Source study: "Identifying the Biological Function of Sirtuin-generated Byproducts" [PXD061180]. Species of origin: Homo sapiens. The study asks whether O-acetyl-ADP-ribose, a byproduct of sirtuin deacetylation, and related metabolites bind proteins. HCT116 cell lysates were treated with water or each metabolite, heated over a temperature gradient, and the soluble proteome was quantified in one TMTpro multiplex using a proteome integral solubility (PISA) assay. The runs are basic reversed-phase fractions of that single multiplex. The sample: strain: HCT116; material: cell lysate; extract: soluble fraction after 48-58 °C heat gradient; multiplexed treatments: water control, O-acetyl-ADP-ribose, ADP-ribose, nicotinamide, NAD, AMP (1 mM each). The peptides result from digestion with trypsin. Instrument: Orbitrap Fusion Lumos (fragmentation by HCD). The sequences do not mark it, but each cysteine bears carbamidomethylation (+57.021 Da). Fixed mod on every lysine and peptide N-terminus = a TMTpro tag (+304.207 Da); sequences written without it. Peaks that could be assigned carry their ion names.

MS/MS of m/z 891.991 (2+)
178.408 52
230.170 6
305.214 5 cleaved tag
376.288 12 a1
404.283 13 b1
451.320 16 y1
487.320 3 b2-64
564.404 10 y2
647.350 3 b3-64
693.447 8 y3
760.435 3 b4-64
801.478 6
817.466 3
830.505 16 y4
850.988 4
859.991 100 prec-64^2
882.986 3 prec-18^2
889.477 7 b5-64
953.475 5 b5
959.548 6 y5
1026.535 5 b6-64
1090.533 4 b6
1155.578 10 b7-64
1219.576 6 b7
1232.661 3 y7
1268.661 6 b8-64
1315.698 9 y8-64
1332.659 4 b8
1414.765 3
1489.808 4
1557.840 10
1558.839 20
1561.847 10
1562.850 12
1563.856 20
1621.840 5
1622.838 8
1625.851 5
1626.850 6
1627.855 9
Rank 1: VM[Oxidation]CIEHEIK (99%)
Mods: oxidation on M2; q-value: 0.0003; Residues whose order the peaks leave open: C3-I4